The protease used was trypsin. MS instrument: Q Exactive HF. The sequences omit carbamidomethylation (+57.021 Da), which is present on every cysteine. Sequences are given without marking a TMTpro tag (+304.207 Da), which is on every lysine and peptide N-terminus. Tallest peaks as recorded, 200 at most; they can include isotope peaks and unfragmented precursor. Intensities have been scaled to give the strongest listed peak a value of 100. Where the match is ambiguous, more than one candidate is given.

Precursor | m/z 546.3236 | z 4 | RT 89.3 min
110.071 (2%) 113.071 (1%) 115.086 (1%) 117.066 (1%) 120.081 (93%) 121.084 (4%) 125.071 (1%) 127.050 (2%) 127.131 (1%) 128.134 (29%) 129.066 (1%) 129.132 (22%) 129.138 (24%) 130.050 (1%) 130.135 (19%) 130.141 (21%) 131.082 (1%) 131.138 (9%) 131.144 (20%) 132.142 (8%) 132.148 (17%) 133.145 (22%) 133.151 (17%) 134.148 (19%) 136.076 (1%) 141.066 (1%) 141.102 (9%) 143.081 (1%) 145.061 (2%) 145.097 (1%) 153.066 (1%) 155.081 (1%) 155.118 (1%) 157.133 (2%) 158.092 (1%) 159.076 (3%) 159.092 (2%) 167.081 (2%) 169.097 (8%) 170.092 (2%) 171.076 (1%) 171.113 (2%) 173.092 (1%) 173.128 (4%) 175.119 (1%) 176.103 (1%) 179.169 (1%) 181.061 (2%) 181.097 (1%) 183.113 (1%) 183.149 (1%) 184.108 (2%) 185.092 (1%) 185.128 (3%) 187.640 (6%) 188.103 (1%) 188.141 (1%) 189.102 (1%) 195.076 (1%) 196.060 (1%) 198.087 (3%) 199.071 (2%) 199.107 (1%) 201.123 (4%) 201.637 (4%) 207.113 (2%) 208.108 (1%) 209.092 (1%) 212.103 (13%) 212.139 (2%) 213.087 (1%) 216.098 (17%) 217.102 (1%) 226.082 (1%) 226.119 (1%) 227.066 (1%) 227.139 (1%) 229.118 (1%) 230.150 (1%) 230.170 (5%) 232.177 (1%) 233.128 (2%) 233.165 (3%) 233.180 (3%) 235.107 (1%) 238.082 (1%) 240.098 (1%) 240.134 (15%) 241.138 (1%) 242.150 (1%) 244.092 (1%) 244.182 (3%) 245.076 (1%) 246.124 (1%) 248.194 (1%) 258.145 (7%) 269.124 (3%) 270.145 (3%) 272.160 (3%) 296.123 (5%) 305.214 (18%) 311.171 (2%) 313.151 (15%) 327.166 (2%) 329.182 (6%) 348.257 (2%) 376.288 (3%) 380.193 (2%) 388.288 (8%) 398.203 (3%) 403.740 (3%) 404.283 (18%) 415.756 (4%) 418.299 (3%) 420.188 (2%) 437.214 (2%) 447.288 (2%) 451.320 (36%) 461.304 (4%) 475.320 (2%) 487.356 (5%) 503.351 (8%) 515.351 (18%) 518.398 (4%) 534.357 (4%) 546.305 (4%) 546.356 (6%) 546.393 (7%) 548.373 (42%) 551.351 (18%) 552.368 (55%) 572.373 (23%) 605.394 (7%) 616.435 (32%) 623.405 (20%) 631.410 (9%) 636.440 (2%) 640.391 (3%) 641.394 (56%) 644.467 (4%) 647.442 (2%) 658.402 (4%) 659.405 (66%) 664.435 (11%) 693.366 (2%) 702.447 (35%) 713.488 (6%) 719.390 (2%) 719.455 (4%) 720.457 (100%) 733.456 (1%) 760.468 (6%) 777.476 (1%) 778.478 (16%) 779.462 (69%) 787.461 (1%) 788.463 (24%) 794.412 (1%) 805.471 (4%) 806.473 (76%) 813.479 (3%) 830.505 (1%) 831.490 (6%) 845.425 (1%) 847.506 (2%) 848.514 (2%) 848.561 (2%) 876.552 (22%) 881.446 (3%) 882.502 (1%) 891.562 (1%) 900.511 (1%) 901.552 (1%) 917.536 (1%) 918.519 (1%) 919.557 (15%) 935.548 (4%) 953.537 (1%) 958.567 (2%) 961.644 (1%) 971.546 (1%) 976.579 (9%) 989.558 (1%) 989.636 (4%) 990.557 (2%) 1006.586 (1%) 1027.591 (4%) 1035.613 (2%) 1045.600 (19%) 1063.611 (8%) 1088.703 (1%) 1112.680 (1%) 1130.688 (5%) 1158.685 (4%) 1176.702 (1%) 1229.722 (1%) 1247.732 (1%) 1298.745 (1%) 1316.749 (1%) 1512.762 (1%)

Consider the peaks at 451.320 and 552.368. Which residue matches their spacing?
A difference of 101.048 is observed; it matches threonine (T), residue mass 101.048.

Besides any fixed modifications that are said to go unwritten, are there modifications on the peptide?
No reportable modification.

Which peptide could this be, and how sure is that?
PIGSFLGSLASQPATK
Est. probability: 0.98
Other possibilities: nothing close

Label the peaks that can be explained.
int GS-CO at 117.066 | Imm-F at 120.081 | Imm-F M+1 at 121.084 | int GS-H2O at 127.050 | reporter ion at 127.131 | reporter ion at 128.134 | reporter ion at 129.132 | reporter ion at 129.138 | reporter ion at 130.135 | reporter ion at 130.141 | int AS-CO at 131.082 | reporter ion at 131.138 | reporter ion at 131.144 | reporter ion at 132.142 | reporter ion at 132.148 | reporter ion at 133.145 | reporter ion at 133.151 | reporter ion at 134.148 | int AS-H2O at 141.066 | int PA-CO at 141.102 | int GS at 145.061 | int AT-CO at 145.097 | int AT-H2O at 155.081 | int LA-CO at 157.133 | int AS at 159.076 | int PA at 169.097 | int IG at 171.113 | int AT at 173.092 | int SL-CO at 173.128 | int SL-H2O at 183.113 | int LA at 185.128 | int SQ-CO at 188.103 | int SQ-H2O at 198.087 | int SL at 201.123 | int SF-CO at 207.113 | int SQ at 216.098 | int SQ M+1 at 217.102 | int QP at 226.119 | int SF at 235.107 | int IGS-H2O at 240.134 | int IGS-H2O M+1 at 241.138 | int IGS at 258.145 | int PAT at 270.145 | int SLA at 272.160 | intact tag at 305.214 | int SQP at 313.151 | int GSLA at 329.182 | int QPAT at 398.203 | y5-H2O++ at 415.756 | y1+ at 451.320 | a2+ at 487.356 | b2+ at 515.351 | y2-H2O+ at 534.357 | y2+ at 552.368 | b3+ at 572.373 | y3-H2O+ at 605.394 | y3+ at 623.405 | a4+ at 631.410 | b4-H2O+ at 641.394 | b4+ at 659.405 | y4-H2O+ at 702.447 | y4+ at 720.457 | a5+ at 778.478 | b5-H2O+ at 788.463 | b5+ at 806.473 | y5-H2O+ at 830.505 | y5-NH3+ at 831.490 | y5+ at 848.514 | y15-NH3++ at 882.502 | a6+ at 891.562 | b6-H2O+ at 901.552 | y6-H2O+ at 917.536 | y6-NH3+ at 918.519 | b6+ at 919.557 | y6+ at 935.548 | b7-H2O+ at 958.567 | b7+ at 976.579 | y7-NH3+ at 989.558 | y7+ at 1006.586 | a8+ at 1035.613 | b8-H2O+ at 1045.600 | b8+ at 1063.611 | b9-H2O+ at 1158.685 | b9+ at 1176.702 | b10-H2O+ at 1229.722 | b10+ at 1247.732 | b11-H2O+ at 1316.749

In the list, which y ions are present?
y1, y2, y3, y4, y5, y6 and y7.